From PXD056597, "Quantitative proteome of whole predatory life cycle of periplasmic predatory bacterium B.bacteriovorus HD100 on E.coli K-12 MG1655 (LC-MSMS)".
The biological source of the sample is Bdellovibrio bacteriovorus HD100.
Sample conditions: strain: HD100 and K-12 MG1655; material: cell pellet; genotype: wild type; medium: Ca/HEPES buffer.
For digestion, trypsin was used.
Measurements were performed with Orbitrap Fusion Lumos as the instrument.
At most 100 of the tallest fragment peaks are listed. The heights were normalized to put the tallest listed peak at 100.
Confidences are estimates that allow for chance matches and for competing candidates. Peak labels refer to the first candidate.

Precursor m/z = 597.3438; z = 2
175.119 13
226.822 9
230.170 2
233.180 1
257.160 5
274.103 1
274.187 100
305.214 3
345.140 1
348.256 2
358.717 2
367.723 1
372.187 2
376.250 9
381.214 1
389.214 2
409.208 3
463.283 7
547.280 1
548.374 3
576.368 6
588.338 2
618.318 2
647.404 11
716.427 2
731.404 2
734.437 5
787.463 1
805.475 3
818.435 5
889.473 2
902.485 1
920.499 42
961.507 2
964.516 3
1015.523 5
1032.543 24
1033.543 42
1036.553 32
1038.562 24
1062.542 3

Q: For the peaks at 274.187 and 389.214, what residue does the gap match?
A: The distance between the peaks is 115.027, which fits the residue mass of aspartate (D), 115.027.

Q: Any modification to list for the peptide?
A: Yes, it is modified: a TMTpro tag on the N-terminus.

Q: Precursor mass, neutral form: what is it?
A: Computed: 1192.673 Da. Method: (m/z − 1.00728) × 2.

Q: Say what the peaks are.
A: 274.187: y2, 920.499: b7, 175.119: y1, 647.404: b4, 376.250: b1, 463.283: b2, 576.368: b3, 257.160: y2-NH3, 734.437: b5, 818.435: y8, 805.475: b6, 305.214: cleaved tag, 548.374: a3, 588.338: precursor-H2O 2+, 348.256: a1, 618.318: y6, 731.404: y7, 389.214: y3, 716.427: b5-H2O, 372.187: y3-NH3, 902.485: b7-H2O, 345.140: int(ASAD), 787.463: b6-H2O, 274.103: int(SAD), 547.280: y5

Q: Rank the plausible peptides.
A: (tmtpro)-ASLASADVR [confident, 99%]

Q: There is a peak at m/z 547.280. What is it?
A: What appears at m/z 547.280 is y5, namely the last 5 residues (SADVR), charge 1+.

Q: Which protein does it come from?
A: Arginine N-succinyltransferase (astA, Q6MRF7), residues 301 to 309.